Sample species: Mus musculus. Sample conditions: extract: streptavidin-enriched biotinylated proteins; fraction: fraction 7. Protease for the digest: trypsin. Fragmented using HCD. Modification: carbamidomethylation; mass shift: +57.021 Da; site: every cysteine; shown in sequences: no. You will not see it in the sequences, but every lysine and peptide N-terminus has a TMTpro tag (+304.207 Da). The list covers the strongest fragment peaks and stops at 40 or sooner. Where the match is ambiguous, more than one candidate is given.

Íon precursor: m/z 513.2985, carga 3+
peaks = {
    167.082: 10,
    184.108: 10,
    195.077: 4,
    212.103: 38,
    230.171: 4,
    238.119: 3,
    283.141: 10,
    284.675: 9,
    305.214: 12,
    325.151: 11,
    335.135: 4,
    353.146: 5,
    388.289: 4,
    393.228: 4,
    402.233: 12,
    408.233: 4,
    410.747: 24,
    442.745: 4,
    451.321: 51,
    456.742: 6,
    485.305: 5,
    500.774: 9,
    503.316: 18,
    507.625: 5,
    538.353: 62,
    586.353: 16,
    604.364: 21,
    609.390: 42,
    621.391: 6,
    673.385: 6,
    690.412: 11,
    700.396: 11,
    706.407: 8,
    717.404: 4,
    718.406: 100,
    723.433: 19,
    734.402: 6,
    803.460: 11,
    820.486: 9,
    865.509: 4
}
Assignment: PTTNPNASK 99%
Modifications: only the fixed ones
Calculated mass: 1536.8757 Da
Protein: Cysteine and glycine-rich protein 1 (Csrp1, P97315)
Peak labels: internal NP-CO 184.108, internal NP 212.103, internal PNA 283.141, cleaved tag 305.214, y5-NH3++ 402.233, y5++ 410.747, y1 451.321, b2-H2O 485.305, b2 503.316, precursor-NH3+++ 507.625, y2 538.353, b3-H2O 586.353, b3 604.364, y3 609.390, a4 690.412, b4-H2O 700.396, y4-NH3 706.407, b4 718.406, y4 723.433, y5-NH3 803.460, y5 820.486